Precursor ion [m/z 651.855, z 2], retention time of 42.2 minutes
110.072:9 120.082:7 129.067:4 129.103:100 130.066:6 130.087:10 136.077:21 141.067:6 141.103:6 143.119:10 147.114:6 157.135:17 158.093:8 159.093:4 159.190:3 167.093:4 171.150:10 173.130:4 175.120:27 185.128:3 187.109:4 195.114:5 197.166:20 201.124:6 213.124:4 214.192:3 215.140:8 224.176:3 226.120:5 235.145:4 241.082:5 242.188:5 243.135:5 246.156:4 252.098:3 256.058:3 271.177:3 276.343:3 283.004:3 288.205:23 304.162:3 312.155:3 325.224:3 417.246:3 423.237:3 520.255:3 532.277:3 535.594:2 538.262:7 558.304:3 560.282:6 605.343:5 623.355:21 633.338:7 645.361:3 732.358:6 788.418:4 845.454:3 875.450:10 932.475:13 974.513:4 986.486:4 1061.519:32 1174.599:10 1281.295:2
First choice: KIESLEE[Carbamidomethyl]EIR, unlikely; else KIESLE[Carbamidomethyl]EEIR, unlikely
Localization is not certain.
Observed mass: 1301.695 Da
Annotation, taking the likeliest candidate: 158.093 -> y1-17, 175.120 -> y1, 214.192 -> a2, 224.176 -> b2-18, 242.188 -> b2, 271.177 -> y2-17, 288.205 -> y2, 417.246 -> y3, 732.358 -> y5, 932.475 -> y7, 1061.519 -> y8, 1174.599 -> y9

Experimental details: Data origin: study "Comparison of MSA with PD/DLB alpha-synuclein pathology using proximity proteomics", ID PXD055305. Origin (species): Homo sapiens. The study compares alpha-synuclein interactomes in post-mortem brain from multiple system atrophy and Parkinson's disease/dementia with Lewy bodies. It uses in-situ proximity labelling (biotinylation by antibody recognition, BAR) with antibodies against phosphorylated serine 129 alpha-synuclein (aggregates) or total alpha-synuclein, plus an antibody-omission control, on pooled forebrain (caudate/putamen) and midbrain sections. The sample: material: post-mortem brain sections (striatum and midbrain, pooled); extract: streptavidin bead capture of BAR-biotinylated proteins. Proteins were digested with trypsin. Fragment spectra were generated by HCD and measured on Orbitrap Fusion.